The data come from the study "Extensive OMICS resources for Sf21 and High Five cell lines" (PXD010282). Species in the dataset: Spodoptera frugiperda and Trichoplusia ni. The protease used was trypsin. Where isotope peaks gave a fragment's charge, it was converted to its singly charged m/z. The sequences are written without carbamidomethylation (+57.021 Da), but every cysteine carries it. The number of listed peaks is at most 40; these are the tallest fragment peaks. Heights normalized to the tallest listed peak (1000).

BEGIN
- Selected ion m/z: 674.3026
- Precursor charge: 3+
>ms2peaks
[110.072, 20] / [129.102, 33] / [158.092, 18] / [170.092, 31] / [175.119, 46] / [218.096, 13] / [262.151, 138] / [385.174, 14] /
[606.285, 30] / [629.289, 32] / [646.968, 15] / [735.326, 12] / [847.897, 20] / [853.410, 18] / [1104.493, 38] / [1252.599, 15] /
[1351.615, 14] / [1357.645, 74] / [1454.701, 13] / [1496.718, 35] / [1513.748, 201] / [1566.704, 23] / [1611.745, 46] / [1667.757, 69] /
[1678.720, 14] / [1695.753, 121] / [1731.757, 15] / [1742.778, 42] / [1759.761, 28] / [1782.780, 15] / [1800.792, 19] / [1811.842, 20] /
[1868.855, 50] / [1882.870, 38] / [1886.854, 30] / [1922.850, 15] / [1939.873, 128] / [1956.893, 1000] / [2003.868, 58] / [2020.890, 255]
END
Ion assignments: {"175.119": "y1", "262.151": "y2", "606.285": "y5", "735.326": "y6", "1104.493": "y10", "1357.645": "y12", "1513.748": "y13", "1759.761": "b15", "158.092": "y1-NH3", "1496.718": "y13-NH3", "1611.745": "y14-NH3", "1742.778": "y15-NH3", "853.410": "b7-CH4SO", "1351.615": "b12-CH4SO", "1566.704": "b14-CH4SO", "1695.753": "b15-CH4SO", "1782.780": "b16-CH4SO", "1731.757": "a15", "2020.890": "precursor"}
Interpretation: NM(+15.99)MDRPRPGSQESQESR (prob. 55%); NMM(+15.99)DRPRPGSQESQESR (prob. 35%)